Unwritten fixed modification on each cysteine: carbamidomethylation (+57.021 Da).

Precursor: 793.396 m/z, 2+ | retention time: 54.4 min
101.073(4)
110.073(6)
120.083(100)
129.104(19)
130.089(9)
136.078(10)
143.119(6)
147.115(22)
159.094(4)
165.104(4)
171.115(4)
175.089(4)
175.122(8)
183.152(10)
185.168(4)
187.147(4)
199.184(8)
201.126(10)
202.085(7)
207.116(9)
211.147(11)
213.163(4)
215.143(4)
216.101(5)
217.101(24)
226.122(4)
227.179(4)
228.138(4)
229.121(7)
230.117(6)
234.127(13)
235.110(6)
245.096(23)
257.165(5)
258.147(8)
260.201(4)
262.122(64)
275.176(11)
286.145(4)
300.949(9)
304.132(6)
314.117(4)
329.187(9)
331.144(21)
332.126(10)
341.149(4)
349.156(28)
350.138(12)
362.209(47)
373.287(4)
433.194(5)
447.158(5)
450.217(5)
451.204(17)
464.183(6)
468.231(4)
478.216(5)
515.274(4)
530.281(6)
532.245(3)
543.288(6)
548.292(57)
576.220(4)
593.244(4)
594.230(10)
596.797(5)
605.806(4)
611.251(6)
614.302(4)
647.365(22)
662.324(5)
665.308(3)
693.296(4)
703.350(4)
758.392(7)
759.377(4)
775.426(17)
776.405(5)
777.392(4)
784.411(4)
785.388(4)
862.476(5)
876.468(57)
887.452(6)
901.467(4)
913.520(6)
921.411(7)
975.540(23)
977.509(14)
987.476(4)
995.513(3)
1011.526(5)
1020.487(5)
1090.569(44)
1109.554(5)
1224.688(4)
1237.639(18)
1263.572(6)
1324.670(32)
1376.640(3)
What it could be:
- FNSFDVTQVWSQK [99%]
Modifications: none; Chemical formula: C73H104N18O22; Calculated mass: 1584.7573 Da; Explained intensity: 72%; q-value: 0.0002; Order taken from the database: F1-N2
Ions assigned: 147.115 y1+ | 275.176 y2+ | 362.209 y3+ | 548.292 y4+ | 647.365 y5+ | 775.426 y6+ | 876.468 y7+ | 975.540 y8+ | 1090.569 y9+ | 1237.639 y10+ | 1324.670 y11+ | 262.122 b2+ | 349.156 b3+ | 611.251 b5+ | 129.104 y1-H2O+ | 130.089 y1-NH3+ | 257.165 y2-H2O+ | 258.147 y2-NH3+ | 530.281 y4-H2O+ | 758.392 y6-NH3+ | 245.096 b2-NH3+ | 331.144 b3-H2O+ | 332.126 b3-NH3+ | 478.216 b4-H2O+ | 593.244 b5-H2O+ | 594.230 b5-NH3+ | 693.296 b6-NH3+ | 1020.487 b9-H2O+ | 234.127 a2+ | 201.126 internal-VT | 202.085 internal-NS | 207.116 internal-SF-CO | 216.101 internal-SQ | 217.101 internal-SF-H2O | 228.138 internal-QV | 230.117 internal-TQ | 235.110 internal-SF | 329.187 internal-VTQ | 350.138 internal-SFD | 464.183 internal-NSFD | 101.073 imm Q | 120.083 imm F | 159.094 imm W

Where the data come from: The sample: material: bacterial cells; medium: meat simulation medium; time: exponential growth phase. For digestion, trypsin was used. Acquisition details: instrument Q Exactive HF-X, fragmentation HCD.